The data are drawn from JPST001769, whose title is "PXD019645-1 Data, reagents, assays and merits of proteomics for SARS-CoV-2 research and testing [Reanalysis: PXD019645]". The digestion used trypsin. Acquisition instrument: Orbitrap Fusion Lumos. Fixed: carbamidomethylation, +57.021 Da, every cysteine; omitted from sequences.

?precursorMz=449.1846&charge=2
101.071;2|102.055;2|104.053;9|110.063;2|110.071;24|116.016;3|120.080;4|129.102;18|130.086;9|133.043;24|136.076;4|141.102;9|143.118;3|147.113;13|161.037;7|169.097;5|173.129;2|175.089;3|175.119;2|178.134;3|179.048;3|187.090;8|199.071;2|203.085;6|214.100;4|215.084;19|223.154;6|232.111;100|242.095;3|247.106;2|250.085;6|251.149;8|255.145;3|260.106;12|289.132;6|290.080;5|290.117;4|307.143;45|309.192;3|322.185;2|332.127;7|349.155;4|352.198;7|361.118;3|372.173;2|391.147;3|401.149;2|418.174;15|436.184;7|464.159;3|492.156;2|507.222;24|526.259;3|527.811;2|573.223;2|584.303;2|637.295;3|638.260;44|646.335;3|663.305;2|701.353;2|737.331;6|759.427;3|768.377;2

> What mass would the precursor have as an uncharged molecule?
It is 896.355 Da, since (m/z − 1.00728) × 2 gives that value.

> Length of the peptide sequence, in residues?
A total of 7 residues.

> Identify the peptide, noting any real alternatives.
{"CVMAECK": "99%"}

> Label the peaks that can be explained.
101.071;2 ?|102.055;2 immonium E|104.053;9 immonium M|110.063;2 ?|110.071;24 ?|116.016;3 ?|120.080;4 ?|129.102;18 y1-H2O|130.086;9 y1-NH3|133.043;24 a1|136.076;4 ?|141.102;9 ?|143.118;3 ?|147.113;13 y1|161.037;7 ?|169.097;5 ?|173.129;2 ?|175.089;3 internal-MA-CO|175.119;2 ?|178.134;3 ?|179.048;3 ?|187.090;8 ?|199.071;2 ?|203.085;6 internal-MA|214.100;4 ?|215.084;19 ?|223.154;6 ?|232.111;100 a2|242.095;3 b2-H2O|247.106;2 ?|250.085;6 ?|251.149;8 ?|255.145;3 ?|260.106;12 b2|289.132;6 y2-H2O|290.080;5 internal-EC|290.117;4 y2-NH3|307.143;45 y2|309.192;3 ?|322.185;2 ?|332.127;7 internal-MAE|349.155;4 ?|352.198;7 ?|361.118;3 internal-AEC|372.173;2 ?|391.147;3 b3|401.149;2 ?|418.174;15 y3-H2O|436.184;7 y3|464.159;3 ?|492.156;2 internal-MAEC|507.222;24 y4|526.259;3 ?|527.811;2 ?|573.223;2 ?|584.303;2 ?|637.295;3 ?|638.260;44 y5|646.335;3 ?|663.305;2 ?|701.353;2 ?|737.331;6 y6|759.427;3 ?|768.377;2 ?